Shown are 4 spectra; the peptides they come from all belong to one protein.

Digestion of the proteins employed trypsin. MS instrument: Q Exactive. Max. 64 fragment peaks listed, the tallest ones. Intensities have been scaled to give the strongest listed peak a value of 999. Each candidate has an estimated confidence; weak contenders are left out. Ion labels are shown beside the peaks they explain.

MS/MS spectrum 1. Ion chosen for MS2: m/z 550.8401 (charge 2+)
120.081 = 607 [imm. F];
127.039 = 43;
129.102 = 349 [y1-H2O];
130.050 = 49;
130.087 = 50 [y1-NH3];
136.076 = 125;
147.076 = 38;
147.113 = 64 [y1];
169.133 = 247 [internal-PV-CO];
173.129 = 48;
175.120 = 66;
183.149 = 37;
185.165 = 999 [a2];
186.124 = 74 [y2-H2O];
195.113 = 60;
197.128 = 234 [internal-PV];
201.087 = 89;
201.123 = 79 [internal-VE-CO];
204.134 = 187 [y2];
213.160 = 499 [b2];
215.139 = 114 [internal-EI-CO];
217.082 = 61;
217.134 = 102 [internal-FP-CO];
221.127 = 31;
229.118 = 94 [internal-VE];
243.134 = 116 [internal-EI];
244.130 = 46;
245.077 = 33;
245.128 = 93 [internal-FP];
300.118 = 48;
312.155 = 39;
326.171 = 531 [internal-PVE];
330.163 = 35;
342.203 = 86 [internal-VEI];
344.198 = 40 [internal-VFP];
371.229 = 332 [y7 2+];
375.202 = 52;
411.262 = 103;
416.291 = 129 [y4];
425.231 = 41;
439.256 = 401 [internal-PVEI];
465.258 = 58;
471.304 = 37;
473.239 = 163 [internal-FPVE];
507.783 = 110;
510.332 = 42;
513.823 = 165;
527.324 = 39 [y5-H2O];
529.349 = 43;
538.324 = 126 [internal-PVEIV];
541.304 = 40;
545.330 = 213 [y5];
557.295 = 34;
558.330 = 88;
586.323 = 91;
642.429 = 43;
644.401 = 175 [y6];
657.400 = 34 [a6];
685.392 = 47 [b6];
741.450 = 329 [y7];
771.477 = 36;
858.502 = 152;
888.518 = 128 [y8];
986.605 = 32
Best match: LVFPVEIVGK - 0.99

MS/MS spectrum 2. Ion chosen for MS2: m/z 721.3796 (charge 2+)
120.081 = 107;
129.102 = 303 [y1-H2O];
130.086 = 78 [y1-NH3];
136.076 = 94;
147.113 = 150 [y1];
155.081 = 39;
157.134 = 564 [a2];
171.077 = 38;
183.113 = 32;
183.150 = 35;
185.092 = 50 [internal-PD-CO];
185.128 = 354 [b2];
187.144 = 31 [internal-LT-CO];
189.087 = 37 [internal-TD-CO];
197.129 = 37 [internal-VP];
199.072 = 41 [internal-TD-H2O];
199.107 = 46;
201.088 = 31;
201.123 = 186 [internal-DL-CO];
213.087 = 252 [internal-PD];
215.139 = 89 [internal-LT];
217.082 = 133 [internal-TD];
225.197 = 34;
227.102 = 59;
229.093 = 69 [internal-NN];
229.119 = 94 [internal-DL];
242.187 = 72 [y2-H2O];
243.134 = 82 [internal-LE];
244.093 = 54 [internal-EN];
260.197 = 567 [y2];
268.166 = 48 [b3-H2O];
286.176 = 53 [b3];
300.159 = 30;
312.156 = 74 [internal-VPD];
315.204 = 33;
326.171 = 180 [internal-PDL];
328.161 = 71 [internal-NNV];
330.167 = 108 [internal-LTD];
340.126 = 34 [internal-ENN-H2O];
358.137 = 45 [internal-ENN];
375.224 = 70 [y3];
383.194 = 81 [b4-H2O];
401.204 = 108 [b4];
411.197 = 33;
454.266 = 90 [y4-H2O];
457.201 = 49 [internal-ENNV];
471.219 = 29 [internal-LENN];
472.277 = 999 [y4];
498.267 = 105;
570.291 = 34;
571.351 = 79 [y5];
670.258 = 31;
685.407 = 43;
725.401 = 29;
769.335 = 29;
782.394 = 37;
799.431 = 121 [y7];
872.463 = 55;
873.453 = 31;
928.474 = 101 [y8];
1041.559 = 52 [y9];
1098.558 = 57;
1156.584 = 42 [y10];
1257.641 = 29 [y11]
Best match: ALTDLENNVPDLK - 0.99

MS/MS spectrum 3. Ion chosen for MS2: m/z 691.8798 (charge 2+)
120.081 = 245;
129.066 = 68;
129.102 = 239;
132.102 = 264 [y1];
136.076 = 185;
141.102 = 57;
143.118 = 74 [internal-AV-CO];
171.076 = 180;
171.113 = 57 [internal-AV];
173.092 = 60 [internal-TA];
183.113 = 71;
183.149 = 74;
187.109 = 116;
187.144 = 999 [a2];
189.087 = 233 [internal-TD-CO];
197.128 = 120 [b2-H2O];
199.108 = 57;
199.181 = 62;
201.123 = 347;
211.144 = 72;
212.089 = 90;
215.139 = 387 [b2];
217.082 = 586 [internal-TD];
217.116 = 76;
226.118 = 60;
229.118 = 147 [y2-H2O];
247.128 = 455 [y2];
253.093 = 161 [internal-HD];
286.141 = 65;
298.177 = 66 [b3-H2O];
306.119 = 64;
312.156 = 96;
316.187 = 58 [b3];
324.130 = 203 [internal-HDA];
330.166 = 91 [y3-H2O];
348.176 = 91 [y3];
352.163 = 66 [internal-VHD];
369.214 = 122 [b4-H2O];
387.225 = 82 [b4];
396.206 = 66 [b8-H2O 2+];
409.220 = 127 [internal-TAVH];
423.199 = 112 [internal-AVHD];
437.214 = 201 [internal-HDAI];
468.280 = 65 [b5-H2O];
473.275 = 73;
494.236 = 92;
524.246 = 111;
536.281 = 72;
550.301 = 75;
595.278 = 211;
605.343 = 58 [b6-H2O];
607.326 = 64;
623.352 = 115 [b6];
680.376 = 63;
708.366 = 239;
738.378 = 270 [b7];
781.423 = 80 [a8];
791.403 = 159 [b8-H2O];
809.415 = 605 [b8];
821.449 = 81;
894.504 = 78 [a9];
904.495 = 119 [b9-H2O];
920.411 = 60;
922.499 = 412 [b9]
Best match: TLTAVHDAILTDL - 0.99

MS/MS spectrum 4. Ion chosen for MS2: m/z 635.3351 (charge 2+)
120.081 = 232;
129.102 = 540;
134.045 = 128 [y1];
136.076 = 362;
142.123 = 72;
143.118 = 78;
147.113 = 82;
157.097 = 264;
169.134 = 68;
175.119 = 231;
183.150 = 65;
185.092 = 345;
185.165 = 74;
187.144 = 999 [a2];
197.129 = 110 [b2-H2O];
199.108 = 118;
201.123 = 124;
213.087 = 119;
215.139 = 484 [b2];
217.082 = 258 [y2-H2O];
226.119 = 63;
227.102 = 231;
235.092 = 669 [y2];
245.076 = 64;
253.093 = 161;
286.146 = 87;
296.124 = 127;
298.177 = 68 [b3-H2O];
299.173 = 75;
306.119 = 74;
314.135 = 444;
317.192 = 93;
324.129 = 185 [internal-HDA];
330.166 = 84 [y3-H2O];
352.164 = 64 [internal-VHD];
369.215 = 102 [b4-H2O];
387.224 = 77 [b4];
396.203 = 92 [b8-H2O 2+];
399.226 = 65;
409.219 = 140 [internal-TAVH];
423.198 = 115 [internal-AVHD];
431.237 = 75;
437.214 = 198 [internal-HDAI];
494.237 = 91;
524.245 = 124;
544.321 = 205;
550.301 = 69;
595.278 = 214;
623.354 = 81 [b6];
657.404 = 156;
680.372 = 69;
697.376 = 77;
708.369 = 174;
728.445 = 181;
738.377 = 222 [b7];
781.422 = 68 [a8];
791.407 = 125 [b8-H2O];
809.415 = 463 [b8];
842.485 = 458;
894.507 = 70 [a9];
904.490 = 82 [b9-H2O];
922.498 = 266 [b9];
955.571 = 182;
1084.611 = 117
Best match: TLTAVHDAILTD - 0.99

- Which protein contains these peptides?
  40S ribosomal protein S7 (AA0117_g4813, A0A177DCQ1, Alternaria alternata).

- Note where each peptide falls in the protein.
  ALTDLENNVPDLK (29-41), TLTAVHDAILTD (127-138), TLTAVHDAILTDL (127-139), LVFPVEIVGK (139-148).

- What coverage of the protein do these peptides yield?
  They account for 35 of the protein's 203 residues (17%).